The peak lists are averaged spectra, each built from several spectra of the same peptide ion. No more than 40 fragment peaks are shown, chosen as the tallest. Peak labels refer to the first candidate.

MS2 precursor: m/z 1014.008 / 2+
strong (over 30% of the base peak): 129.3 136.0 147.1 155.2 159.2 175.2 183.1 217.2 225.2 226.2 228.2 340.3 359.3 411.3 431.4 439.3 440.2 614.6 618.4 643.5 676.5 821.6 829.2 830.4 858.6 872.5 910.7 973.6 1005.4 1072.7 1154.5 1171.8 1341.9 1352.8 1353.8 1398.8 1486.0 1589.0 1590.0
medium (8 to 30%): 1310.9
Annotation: 147.1 (y1 +K); 359.3 (y3 +PD); 618.4 (y6 +GSD); 830.4 (y8 +IV); 1589.0 (y15); 225.2 (b2 +HS); 340.3 (b3 +D); 439.3 (b4 +V); 1310.9 (b12); 411.3 (a4); 1005.4 (p-H2O²⁺); 1590.0 (y15+i)
Likeliest peptide: HSDVPSIFSNIIVGSDPDK
Posterior probability: 90%
Elemental formula: C89H139N23O31 | Intensity explained: 30% | Order not shown by the fragments: H1-S2, P5-I11, G14-D16, P17-D18

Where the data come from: The sample analysed here came from Zea mays. Fragmentation type: HCD. The fragment scans are low resolution (about ±0.5 m/z).